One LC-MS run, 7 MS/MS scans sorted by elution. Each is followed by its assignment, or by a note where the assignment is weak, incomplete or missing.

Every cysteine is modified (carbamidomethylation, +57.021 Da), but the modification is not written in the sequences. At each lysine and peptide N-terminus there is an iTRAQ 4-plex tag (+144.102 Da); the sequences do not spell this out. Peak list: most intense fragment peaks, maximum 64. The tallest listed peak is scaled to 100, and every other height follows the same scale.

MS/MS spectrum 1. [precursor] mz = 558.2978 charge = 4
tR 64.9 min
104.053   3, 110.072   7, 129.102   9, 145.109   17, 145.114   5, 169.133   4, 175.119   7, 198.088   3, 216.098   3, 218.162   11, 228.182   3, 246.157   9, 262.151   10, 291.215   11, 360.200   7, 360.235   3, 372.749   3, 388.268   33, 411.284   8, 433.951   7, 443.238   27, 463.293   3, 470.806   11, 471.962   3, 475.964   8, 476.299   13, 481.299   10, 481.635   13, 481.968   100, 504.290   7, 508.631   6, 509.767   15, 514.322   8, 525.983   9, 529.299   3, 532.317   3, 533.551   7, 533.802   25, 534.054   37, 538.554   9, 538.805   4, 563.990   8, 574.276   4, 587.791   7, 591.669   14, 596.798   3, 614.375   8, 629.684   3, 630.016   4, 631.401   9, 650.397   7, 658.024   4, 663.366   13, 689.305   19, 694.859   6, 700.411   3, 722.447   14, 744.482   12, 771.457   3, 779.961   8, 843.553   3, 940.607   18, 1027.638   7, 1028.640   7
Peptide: TNT(ph)MN(deam)GSKSPVISRPK
Probability correct: 0.90
Fragment assignments:
104.053 → imm(M)
145.109 → whole tag
218.162 → a1+
246.157 → b1+
291.215 → y1+
360.200 → b2+
360.235 → SK internal
372.749 → y5++
388.268 → y2+
433.951 → y9+++
443.238 → b3-H3PO4+
470.806 → y7++
481.968 → y11+++
504.290 → GSKS internal
514.322 → y8++
533.802 → prec-H3PO4++++
534.054 → prec-H3PO4++++ 13C
563.990 → y13+++
574.276 → b4-H3PO4+
596.798 → b9-H3PO4++
614.375 → y4-NH3+
631.401 → y4+
650.397 → PVISRP internal
689.305 → b5-H3PO4+
694.859 → b11-H3PO4++
722.447 → y11++
744.482 → y5+
779.961 → y12++
843.553 → y6+
940.607 → y7+
1027.638 → y8+
1028.640 → y8+ 13C

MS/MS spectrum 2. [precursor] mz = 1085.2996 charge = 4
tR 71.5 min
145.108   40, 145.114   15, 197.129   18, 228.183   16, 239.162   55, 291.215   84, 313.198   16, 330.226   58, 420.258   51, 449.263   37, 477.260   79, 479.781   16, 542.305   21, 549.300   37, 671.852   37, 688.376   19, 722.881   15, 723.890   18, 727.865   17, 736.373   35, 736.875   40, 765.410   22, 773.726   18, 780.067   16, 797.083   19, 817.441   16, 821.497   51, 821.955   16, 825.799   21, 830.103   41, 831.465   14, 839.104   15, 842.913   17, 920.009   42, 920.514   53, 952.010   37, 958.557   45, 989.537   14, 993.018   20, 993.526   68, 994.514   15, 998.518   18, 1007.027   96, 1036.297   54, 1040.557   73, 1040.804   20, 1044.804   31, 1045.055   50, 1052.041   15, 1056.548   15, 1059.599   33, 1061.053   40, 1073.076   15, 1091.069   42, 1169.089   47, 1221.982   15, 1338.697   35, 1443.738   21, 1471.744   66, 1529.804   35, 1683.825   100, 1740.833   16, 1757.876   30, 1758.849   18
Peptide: GFQPSRPTAQQEPDGKPASS(ph)PVIM(ox)ASQTTHKEEK isolated at M+1
Probability correct: 0.95
Fragment assignments:
145.108 → whole tag
197.129 → PV internal
291.215 → y1+
330.226 → GK internal
420.258 → y2+
449.263 → a3+
477.260 → b3+
479.781 → y5++
542.305 → PDGK internal
549.300 → y3+
671.852 → b11++
688.376 → y9++
723.890 → y10++
727.865 → b12-NH3++
736.373 → b12++
736.875 → b12++ 13C
817.441 → b6+
821.497 → y4+
920.009 → y14-CH4SO++
920.514 → y14-CH4SO++ 13C
952.010 → y14++
958.557 → y5+
998.518 → b8-NH3+
1007.027 → b16++
1059.599 → y6+
1091.069 → b18++
1169.089 → b20-H3PO4++
1443.738 → a12+
1471.744 → b12+
1683.825 → b14+
1740.833 → b15+
1758.849 → b30++

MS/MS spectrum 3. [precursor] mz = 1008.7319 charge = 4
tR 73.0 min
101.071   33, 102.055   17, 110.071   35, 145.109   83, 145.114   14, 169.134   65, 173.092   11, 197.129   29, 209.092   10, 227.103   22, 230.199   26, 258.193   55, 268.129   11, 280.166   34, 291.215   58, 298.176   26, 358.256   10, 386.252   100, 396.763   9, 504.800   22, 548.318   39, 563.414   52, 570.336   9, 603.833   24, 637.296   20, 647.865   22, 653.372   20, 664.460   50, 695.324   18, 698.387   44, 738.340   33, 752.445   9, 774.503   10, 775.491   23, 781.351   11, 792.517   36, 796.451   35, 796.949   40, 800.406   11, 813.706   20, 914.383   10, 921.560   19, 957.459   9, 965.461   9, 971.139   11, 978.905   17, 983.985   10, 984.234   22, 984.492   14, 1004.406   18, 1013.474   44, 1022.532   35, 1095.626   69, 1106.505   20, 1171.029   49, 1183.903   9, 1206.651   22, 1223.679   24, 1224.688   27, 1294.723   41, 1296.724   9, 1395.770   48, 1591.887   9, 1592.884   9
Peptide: LQPST(ph)VHDYRQEEGGSDGEEPVTAQSSEQTKK isolated at M+2
Probability correct: 0.55
Other contenders: LQPSTVHDYRQEEGGS(ph)DGEEPVTAQSSEQTKK isolated at M+2 (prob. 0.35); LQPS(ph)TVHDYRQEEGGSDGEEPVTAQSSEQTKK isolated at M+2 (prob. 0.10)
Fragment assignments, taking the likeliest candidate:
101.071 → imm(Q)
102.055 → imm(E)
110.071 → imm(H)
145.109 → whole tag
169.134 → PV-CO internal
173.092 → TA internal
197.129 → PV internal
209.092 → EP-H2O internal
227.103 → EP internal
230.199 → a1+
258.193 → b1+
280.166 → PVT-H2O internal
291.215 → y1+
298.176 → PVT internal
358.256 → a2+
386.252 → b2+
396.763 → y4++
504.800 → y6++
548.318 → y7++
563.414 → y2+
570.336 → b4+
603.833 → y8-NH3++
647.865 → y9++
653.372 → b5-H3PO4+
664.460 → y3+
698.387 → y10++
752.445 → b6-H3PO4+
774.503 → y4-H2O+
775.491 → y4-NH3+
792.517 → y4+
796.451 → y12++
796.949 → y12++ 13C
921.560 → y5+
1013.474 → b17-H3PO4++
1095.626 → y7+
1106.505 → b19-H3PO4++
1171.029 → b20-H3PO4++
1206.651 → y8-NH3+
1223.679 → y8+
1224.688 → y8+ 13C
1294.723 → y9+
1395.770 → y10+
1591.887 → y12+
1592.884 → y12+ 13C

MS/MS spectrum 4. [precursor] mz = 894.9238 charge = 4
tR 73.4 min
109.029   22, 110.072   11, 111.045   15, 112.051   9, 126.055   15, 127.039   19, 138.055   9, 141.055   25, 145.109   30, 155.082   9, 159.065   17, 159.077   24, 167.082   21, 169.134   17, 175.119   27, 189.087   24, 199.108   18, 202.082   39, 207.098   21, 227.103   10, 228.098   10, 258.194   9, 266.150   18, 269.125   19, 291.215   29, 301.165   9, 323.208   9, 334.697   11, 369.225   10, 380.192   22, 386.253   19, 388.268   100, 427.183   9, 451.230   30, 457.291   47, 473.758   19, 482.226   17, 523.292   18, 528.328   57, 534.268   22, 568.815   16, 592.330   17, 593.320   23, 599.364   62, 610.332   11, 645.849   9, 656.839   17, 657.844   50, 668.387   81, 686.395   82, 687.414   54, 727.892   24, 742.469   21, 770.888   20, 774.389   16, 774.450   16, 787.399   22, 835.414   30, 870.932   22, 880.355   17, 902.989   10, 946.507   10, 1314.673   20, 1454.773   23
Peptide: IQAAASPPANATAASDTNAGDRGQTNNAASASASNST isolated at M+1
Probability correct: 0.40
Fragment assignments:
145.109 → whole tag
189.087 → y2-H2O+
207.098 → y2+
258.194 → b1+
266.150 → PPA internal
369.225 → b2-NH3+
380.192 → PPAN internal
386.253 → b2+
451.230 → PPANA internal
457.291 → b3+
528.328 → b4+
599.364 → b5+
668.387 → b6-H2O+
686.395 → b6+

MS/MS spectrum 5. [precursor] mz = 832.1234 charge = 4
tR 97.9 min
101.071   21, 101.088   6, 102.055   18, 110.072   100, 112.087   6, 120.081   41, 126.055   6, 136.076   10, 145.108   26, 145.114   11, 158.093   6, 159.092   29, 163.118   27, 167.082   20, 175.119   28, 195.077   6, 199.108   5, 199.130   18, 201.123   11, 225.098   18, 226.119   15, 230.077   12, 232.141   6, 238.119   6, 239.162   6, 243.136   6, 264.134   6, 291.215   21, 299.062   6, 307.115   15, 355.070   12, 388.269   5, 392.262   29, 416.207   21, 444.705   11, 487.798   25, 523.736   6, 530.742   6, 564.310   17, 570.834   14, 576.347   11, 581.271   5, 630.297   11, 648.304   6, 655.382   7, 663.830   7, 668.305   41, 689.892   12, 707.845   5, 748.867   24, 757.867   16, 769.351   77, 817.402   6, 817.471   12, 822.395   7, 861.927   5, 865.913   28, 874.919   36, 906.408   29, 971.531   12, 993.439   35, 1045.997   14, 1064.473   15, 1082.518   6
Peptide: SQGGSSPLS(ph)RENSTFSINDAASHTSTMSSR isolated at M+2
Probability correct: 0.35
Other contenders: SQGGSS(ph)PLSRENSTFSINDAASHTSTMSSR isolated at M+2 (prob. 0.35); SQGGS(ph)SPLSRENSTFSINDAASHTSTMSSR isolated at M+2 (prob. 0.10)
Fragment assignments, taking the likeliest candidate:
101.071 → imm(Q)
102.055 → imm(E)
110.072 → imm(H)
112.087 → imm(R-NH3)
120.081 → imm(F)
145.108 → whole tag
158.093 → y1-NH3+
175.119 → y1+
201.123 → SI internal
225.098 → SH internal
230.077 → ND internal
232.141 → b1+
444.705 → y8-H2O++
523.736 → y10-H2O++
581.271 → y5+
630.297 → b6-H2O+
648.304 → b6+
663.830 → b12-H3PO4++
668.305 → y6+
757.867 → b14-H3PO4++
769.351 → y7+
874.919 → b16-H3PO4++
906.408 → y8+
993.439 → y9+
1045.997 → b19-H3PO4++
1064.473 → y10+

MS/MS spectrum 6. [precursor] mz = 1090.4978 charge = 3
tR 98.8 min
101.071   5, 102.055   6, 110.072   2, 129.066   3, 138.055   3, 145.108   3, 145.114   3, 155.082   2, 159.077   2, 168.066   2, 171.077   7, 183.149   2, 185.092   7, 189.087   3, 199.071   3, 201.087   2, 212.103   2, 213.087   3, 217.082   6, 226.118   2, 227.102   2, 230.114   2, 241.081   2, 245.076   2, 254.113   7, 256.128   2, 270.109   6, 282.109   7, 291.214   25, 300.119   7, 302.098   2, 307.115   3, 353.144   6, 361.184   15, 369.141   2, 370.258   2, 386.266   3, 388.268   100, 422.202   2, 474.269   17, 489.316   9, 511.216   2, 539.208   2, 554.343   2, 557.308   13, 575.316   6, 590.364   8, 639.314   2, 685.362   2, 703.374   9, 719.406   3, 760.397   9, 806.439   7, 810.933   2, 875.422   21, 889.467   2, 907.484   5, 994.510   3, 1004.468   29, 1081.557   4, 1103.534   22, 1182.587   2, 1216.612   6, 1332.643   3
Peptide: TDLTQGDEVIDTTS(ph)EAGETSSTSETTPK isolated at M+1
Probability correct: 0.40
Other contenders: TDLTQGDEVIDT(ph)TSEAGETSSTSETTPK isolated at M+1 (prob. 0.35); TDLTQGDEVIDTT(ph)SEAGETSSTSETTPK isolated at M+1 (prob. 0.20); TDLTQGDEVIDTTSEAGET(ph)SSTSETTPK isolated at M+1 (prob. 0.05)
Fragment assignments, taking the likeliest candidate:
101.071 → imm(Q)
102.055 → imm(E)
129.066 → AG internal
145.108 → whole tag
171.077 → TS-H2O internal
189.087 → TS internal
199.071 → DT-H2O internal
201.087 → EA internal
212.103 → TQ-H2O internal
217.082 → DT internal
230.114 → TQ internal
245.076 → DE internal
291.214 → y1+
302.098 → GDE internal
361.184 → b2+
370.258 → y2-H2O+
388.268 → y2+
474.269 → b3+
489.316 → y3+
557.308 → b4-H2O+
575.316 → b4+
590.364 → y4+
685.362 → b5-H2O+
703.374 → b5+
719.406 → y5+
760.397 → b6+
806.439 → y6+
875.422 → b7+
889.467 → y7-H2O+
907.484 → y7+
994.510 → y8+
1004.468 → b8+
1081.557 → y9+
1103.534 → b9+
1216.612 → b10+

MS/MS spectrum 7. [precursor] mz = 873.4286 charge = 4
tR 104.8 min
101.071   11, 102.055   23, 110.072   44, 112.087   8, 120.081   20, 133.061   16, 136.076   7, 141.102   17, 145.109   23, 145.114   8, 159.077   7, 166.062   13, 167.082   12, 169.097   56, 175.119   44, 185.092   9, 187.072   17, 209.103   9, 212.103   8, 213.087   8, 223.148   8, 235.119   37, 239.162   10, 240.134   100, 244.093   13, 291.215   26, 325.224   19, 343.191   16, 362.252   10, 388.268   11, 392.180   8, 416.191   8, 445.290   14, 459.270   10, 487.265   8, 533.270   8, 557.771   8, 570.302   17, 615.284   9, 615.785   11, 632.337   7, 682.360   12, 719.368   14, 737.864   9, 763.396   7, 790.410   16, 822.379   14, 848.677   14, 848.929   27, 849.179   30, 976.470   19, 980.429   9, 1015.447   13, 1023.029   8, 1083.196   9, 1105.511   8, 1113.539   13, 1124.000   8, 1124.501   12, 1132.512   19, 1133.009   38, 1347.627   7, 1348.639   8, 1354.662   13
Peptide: S(ph)DSLRPALNSPVERPSPDLEEGEASVQTER isolated at M+1
Probability correct: 0.60
Other contenders: SDS(ph)LRPALNSPVERPSPDLEEGEASVQTER isolated at M+1 (prob. 0.30)
Fragment assignments, taking the likeliest candidate:
101.071 → imm(Q)
102.055 → imm(E)
112.087 → imm(R-NH3)
145.109 → whole tag
175.119 → y1+
343.191 → b5-H3PO4++
392.180 → b5++
416.191 → b3-H3PO4+
533.270 → y4+
632.337 → y5+
719.368 → y6+
790.410 → y7+
848.677 → prec-H3PO4++++
848.929 → prec-H3PO4++++ 13C
849.179 → prec-H3PO4++++ 13C2
976.470 → y9+
1023.029 → b18-H3PO4++
1105.511 → y10+
1347.627 → y12+
1348.639 → y12+ 13C

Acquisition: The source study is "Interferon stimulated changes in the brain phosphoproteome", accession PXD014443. The sample was sourced from Mus musculus. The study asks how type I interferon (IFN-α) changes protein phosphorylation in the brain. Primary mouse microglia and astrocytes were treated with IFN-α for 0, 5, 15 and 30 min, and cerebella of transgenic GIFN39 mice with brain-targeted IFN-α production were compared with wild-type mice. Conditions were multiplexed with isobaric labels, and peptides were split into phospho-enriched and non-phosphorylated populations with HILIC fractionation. Conditions of this sample: material: primary astrocytes; extract: singly phosphorylated peptides; fraction: 2. The protease here was trypsin. MS/MS acquired on Q Exactive.